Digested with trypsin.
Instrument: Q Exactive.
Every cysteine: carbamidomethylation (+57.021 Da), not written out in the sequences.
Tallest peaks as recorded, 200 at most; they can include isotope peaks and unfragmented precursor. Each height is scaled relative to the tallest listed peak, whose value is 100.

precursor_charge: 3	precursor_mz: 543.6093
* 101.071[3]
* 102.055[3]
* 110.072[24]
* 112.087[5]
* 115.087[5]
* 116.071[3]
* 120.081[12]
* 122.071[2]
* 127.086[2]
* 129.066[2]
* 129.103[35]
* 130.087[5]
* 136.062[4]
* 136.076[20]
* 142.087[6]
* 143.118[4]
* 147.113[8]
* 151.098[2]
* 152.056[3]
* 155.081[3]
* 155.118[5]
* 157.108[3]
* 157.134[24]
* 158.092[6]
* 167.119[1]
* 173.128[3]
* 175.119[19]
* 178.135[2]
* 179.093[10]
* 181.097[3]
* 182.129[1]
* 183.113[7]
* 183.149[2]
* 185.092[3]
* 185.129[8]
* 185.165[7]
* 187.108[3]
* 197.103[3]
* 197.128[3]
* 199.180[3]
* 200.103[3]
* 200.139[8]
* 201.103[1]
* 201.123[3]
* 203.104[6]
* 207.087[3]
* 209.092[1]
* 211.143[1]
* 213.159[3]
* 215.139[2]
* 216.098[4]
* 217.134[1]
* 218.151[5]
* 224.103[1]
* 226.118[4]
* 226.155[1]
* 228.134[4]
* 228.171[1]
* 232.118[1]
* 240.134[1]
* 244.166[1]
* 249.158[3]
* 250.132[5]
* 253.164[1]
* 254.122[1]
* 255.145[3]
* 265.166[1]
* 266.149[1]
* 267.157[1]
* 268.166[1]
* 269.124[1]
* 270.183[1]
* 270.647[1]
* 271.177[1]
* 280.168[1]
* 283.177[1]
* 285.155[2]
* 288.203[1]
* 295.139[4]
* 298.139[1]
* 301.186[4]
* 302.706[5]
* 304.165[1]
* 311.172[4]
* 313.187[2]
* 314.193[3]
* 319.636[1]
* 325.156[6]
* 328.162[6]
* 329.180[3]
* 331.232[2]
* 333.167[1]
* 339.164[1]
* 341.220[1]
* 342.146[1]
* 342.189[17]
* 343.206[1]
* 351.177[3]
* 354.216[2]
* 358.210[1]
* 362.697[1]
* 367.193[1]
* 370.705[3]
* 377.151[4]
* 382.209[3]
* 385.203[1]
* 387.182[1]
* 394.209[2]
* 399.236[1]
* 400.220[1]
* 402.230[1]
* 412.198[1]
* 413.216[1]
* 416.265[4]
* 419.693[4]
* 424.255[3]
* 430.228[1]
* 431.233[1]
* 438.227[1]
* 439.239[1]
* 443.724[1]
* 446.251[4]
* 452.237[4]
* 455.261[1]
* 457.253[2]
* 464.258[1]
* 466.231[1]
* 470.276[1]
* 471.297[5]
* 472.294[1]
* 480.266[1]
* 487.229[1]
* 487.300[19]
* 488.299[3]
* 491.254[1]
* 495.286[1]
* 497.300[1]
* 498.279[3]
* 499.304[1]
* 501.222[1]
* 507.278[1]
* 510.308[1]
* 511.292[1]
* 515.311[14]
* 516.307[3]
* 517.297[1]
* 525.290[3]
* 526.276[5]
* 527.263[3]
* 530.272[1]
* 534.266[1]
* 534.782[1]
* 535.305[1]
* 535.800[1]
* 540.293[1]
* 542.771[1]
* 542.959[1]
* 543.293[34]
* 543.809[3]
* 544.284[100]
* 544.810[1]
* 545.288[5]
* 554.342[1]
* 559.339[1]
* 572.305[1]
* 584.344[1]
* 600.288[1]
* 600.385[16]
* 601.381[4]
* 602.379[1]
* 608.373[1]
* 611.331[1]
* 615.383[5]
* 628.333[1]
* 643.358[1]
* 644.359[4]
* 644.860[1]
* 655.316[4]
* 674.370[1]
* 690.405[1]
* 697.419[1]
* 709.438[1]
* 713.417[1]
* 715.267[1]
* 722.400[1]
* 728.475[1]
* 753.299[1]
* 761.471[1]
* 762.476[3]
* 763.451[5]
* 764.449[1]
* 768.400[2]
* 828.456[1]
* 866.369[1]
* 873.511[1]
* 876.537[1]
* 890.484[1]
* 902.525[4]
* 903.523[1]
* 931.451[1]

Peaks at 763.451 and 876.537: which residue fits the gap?
The spacing comes out at 113.086. That corresponds to leucine or isoleucine (L/I), residue mass 113.084.

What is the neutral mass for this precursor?
Multiplying (m/z − 1.00728) by 3 gives a neutral mass of 1627.806 Da.

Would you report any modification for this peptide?
Yes: phosphorylation on S5.

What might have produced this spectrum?
DKARS(ph)DLYLAQLR (prob. 99%)

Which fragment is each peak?
y1 = 175.119 | y2 = 288.203 | y3 = 416.265 | y4 = 487.300 | y5 = 600.385 | y6 = 763.451 | y7 = 876.537 | b5(2+) = 319.636 | b6 = 753.299 | b6(2+) = 377.151 | b7 = 866.369 | y1-18 = 157.108 | y1-17 = 158.092 | y2-17 = 271.177 | y3-17 = 399.236 | y4-17 = 470.276 | y11-98(2+) = 644.359 | b2-18 = 226.118 | b3-17 = 298.139 | b5-98 = 540.293 | b5-98(2+) = 270.647 | b6-98 = 655.316 | b6-98(2+) = 328.162 | b7-98 = 768.400 | b8-98(2+) = 466.231 | LAQ internal = 313.187 | immonium Q = 101.071 | immonium R-17 = 112.087 | immonium Y = 136.076 | y4+i = 488.299 | y11-98(2+)+i = 644.860 | y6+i = 764.449

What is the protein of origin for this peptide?
Hyphal anastamosis-8 protein (ham-8, Q7SEK3), residues 343 to 355.

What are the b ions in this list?
b5, b6 and b7.

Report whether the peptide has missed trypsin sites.
It contains 2, located after K2 and R4.